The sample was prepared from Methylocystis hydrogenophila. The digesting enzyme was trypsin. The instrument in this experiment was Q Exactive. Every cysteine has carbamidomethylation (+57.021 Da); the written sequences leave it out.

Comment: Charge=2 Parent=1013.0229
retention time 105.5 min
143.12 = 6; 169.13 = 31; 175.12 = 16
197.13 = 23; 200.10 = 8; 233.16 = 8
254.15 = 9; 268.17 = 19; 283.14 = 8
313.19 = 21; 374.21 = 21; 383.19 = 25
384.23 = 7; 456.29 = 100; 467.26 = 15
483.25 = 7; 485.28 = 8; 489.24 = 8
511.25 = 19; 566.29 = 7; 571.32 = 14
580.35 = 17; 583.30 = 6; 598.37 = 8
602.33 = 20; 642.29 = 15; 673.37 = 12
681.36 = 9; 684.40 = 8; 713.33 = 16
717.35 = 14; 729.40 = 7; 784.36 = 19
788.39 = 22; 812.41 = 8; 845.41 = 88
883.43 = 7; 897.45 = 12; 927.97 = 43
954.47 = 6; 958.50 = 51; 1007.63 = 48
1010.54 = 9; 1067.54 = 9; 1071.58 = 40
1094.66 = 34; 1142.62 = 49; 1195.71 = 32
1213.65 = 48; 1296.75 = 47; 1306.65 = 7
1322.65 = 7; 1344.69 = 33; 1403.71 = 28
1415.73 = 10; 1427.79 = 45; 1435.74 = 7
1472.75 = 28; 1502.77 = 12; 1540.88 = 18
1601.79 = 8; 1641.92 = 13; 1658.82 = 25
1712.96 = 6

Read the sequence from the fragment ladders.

Converting the precursor at m/z 1013.0229 (2+) to neutral mass gives 2024.031 Da.

y ladder as read from the C-terminus, with water plus a proton (19.018) as the base:
y1 175.12: +156.10 = R
y3 374.21: +199.09 = perhaps A + Q (order unknown)
y4 489.24: +115.03 = D
y5 602.33: +113.09 = L/I
y6 717.35: +115.02 = D
y7 788.39: +71.04 = A
y8 845.41: +57.02 = G
y9 958.50: +113.09 = L/I
y10 1071.58: +113.08 = L/I
y11 1142.62: +71.04 = A
y12 1213.65: +71.03 = A
y13 1344.69: +131.04 = M
y14 1415.73: +71.04 = A
y15 1472.75: +57.02 = G
y16 1601.79: +129.04 = E
y17 1658.82: +57.03 = G
From the end of the y ladder to the whole peptide (MH+): 366.22 = a gap, left open

The b ladder begins at 1.007 (a proton) and is read from the N-terminus:
b ion 268.17: +267.16 = a gap, left open
b ion 681.36: +413.19 = a gap, left open
b ion 883.43: +202.07 = perhaps A + M, or D + S (order unknown)
b ion 954.47: +71.04 = A

Between the cleavages of b 268.17 and y 1658.82, by the precursor mass: 99.06 = V

Combined: (267.16 Da)VGEGAMAALLGADLD(199.09 Da)R. These steps give only the mass of each gap. I and L are not distinguished.

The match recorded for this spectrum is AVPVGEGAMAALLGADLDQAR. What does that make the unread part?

AVP accounts for the 267.16 gap (calc. 267.158).
QA accounts for the 199.09 gap (calc. 199.096).
Peptide mass: 2024.036 Da (calculated).

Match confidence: 99%
Peak identities:
m/z 175.12: y1
m/z 374.21: y3
m/z 489.24: y4
m/z 602.33: y5
m/z 717.35: y6
m/z 788.39: y7
m/z 845.41: y8
m/z 958.50: y9
m/z 1071.58: y10
m/z 1142.62: y11
m/z 1213.65: y12
m/z 1344.69: y13
m/z 1415.73: y14
m/z 1472.75: y15
m/z 1601.79: y16
m/z 1658.82: y17
m/z 927.97: y19^2+
m/z 268.17: b3
m/z 681.36: b8
m/z 883.43: b10
m/z 954.47: b11
m/z 143.12: a2
m/z 169.13: int VP-28
m/z 197.13: int VP
m/z 200.10: int QA
m/z 254.15: int PVG
m/z 383.19: int PVGE
m/z 511.25: int PVGEGA